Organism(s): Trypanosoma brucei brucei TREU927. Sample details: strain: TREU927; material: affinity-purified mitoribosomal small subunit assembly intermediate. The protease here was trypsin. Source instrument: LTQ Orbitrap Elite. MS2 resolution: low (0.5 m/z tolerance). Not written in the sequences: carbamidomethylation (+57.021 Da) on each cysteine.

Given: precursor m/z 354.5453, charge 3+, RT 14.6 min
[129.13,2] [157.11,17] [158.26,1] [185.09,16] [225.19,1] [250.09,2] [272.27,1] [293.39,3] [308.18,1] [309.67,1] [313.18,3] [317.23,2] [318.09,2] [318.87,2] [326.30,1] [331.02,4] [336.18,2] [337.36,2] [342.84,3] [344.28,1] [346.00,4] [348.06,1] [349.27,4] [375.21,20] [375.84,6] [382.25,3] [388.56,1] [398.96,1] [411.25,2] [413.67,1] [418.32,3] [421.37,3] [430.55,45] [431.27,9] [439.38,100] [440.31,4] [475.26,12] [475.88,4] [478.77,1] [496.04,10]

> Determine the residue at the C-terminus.
Residue: arginine (R).

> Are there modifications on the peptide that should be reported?
No, none to report.

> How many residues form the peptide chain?
9 residues long.

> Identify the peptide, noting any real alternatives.
ALQLHNLPR (almost certain)

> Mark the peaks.
318.87 → y5^2+
375.21 → y6^2+
439.38 → y7^2+
496.04 → y8^2+
185.09 → b2
313.18 → b3
157.11 → a2 or y1-H2O

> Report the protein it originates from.
Uncharacterized protein (Tb07.5F10.330, Q57UQ0), residues 95 to 103.

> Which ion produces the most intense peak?
The peak at m/z 439.38 is assigned to y7^2+, which represents the last 7 residues (QLHNLPR), charge 2+.